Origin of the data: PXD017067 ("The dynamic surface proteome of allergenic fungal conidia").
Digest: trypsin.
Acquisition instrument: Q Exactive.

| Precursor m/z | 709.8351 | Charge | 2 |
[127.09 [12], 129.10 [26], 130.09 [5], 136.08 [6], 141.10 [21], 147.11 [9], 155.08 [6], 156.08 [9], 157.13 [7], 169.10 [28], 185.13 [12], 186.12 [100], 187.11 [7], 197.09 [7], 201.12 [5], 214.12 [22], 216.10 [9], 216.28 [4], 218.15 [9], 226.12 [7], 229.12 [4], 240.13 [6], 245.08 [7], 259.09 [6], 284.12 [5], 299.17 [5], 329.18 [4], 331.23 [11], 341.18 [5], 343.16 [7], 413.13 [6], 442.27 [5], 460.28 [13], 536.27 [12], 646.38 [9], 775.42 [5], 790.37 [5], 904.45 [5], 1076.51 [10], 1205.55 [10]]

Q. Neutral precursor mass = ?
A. 1417.656 Da. Working: subtract the proton mass 1.00728 from the m/z, then multiply by 2.

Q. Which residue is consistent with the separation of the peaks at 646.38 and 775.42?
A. Spacing 129.04 -> glutamate (E), residue mass 129.04.

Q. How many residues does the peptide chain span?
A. Its length is 13 residues.

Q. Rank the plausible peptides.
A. NVEGDEESVELAK (very strong)

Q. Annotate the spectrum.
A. y1-H2O = 129.10, y1-NH3 = 130.09, y1 = 147.11, LA-CO internal = 157.13, SV-H2O internal = 169.10, LA internal = 185.13, a2 = 186.12, SV internal = 187.11, b2-NH3 = 197.09, y2-NH3 = 201.12, b2 = 214.12, y2 = 218.15, VE internal = 229.12, DE internal = 245.08, EE internal = 259.09, y3 = 331.23, b3 = 343.16, y4-H2O = 442.27, y4 = 460.28, y6 = 646.38, y7 = 775.42, y10 = 1076.51, y11 = 1205.55

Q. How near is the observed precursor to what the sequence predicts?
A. Since the calculated m/z is 709.8359, the error works out to -1.1 ppm.

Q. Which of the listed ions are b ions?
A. b2 and b3.